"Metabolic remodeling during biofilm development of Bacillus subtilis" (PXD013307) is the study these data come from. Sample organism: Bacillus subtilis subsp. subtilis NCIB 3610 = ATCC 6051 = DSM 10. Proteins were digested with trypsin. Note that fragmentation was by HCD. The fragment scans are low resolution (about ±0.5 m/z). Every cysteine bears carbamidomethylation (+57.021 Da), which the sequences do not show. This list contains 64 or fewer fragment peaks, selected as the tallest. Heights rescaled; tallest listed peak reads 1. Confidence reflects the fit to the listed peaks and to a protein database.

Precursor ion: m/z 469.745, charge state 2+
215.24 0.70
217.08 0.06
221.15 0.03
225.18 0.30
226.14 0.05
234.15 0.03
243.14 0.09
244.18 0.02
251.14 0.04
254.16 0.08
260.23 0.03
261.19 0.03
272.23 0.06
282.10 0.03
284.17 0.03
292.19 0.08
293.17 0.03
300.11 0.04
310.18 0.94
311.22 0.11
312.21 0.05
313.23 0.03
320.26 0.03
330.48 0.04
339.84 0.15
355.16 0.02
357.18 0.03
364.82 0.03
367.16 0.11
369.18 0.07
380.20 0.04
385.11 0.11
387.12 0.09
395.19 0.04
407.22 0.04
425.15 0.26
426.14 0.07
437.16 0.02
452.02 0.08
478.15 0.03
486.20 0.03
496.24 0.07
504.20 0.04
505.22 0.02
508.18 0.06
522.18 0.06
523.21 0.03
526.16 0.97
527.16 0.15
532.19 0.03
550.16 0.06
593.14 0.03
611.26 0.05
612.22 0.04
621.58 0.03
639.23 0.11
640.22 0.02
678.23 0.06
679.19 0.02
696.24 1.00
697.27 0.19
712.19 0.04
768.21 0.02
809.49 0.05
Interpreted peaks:
215.24	a2
225.18	b2-H2O
243.14	b2
282.10	b3-H2O
292.19	y2-H2O
300.11	b3
310.18	y2
339.84	y6-H2O^2
395.19	b4-H2O
425.15	y3
426.14	y3 M+1
496.24	b5-H2O
508.18	y4-H2O
526.16	y4
527.16	y4 M+1
611.26	b6-H2O
639.23	y5
640.22	y5 M+1
696.24	y6
697.27	y6 M+1
Rank 1: ELGLTDYK [99%]
Modifications: none | Intensity explained: 73% | Bond coverage: 5 of 7 | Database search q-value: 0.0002 | Protein: D-alanyl-D-alanine carboxypeptidase DacA (dacA, P08750) | Protein's organism: Bacillus subtilis